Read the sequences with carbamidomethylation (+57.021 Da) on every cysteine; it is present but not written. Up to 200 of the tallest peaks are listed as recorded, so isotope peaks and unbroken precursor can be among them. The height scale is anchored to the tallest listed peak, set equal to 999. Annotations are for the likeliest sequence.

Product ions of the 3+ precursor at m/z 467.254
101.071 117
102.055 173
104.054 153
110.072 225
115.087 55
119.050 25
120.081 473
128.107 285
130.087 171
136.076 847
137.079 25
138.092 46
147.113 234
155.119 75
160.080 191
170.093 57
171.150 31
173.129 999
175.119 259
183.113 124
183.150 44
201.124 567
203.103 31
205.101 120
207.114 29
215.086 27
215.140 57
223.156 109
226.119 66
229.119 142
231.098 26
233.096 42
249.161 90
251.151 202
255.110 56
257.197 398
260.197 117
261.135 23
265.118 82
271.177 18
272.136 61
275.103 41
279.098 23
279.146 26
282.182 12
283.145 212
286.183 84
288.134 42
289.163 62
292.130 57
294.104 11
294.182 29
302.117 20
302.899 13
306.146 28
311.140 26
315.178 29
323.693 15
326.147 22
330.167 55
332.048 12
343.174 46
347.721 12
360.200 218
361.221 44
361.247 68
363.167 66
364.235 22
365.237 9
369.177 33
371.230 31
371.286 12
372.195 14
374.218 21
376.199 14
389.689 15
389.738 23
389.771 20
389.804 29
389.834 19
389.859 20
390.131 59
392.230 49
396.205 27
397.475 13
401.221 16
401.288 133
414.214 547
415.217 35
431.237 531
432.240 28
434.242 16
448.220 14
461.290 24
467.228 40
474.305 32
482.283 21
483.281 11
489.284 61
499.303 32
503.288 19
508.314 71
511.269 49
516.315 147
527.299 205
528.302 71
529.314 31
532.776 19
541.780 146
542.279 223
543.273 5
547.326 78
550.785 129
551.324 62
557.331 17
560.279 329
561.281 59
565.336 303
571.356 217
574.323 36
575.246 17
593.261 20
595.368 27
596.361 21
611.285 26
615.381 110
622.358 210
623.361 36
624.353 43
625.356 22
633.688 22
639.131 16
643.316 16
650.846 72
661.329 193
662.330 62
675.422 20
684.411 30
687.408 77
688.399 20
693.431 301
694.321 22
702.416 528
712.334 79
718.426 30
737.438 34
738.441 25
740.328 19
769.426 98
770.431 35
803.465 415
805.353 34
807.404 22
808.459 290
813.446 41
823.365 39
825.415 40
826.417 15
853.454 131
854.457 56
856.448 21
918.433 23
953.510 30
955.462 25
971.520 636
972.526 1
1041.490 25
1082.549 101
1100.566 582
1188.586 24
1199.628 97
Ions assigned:
ion	m/z
a2	173.129
imm Y	136.076
y8	971.520
y9	1100.566
b2	201.124
imm F	120.081
y5	565.336
y6	693.431
y7	808.459
y1	147.113
y9-NH3 2+	542.279
imm E	102.055
y1-NH3	130.087
y9-H2O 2+	541.780
int VE	229.119
y9 2+	550.785
b2-H2O	183.113
y2	260.197
y9-H2O	1082.549
y10	1199.628
y5-H2O	547.326
y11 2+	650.846
y4	508.314
y3	361.247
int TL	215.140
int TVE	330.167
int GFT-H2O	288.134
y8-H2O	953.510
int GFT	306.146
imm Y 13C	137.079
int YD	279.098
y6-H2O	675.422
int KGFT	434.242
int DKGF	448.220
b3-H2O	282.182
y8 13C	972.526
Top candidate: VTVEYDKGFTLK
Probability correct: 0.99
PTMs: none
Calculated monoisotopic mass: 1398.7395 Da
Intensity explained: 42%
Bond coverage: 11 of 11
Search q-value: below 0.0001
Protein: Uncharacterized protein (TPHV1_30160, A0A0B7GZ68)
Neutral mass: 1398.740 Da
Order not fixed by the main ion series: none
Probable second peptide in the scan: MTSVDILR, charge 2, m/z 467.76; its peaks: y1 175.119, b2 233.096, y3 401.288, y4 516.315, y5 615.381, y6 702.416, y7 803.465

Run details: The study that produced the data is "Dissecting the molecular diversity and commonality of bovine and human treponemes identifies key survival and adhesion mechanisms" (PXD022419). Experimental condition: organism: Treponema phagedenis; material: cell pellet. Proteins were cut into peptides with trypsin. Spectra from Q Exactive.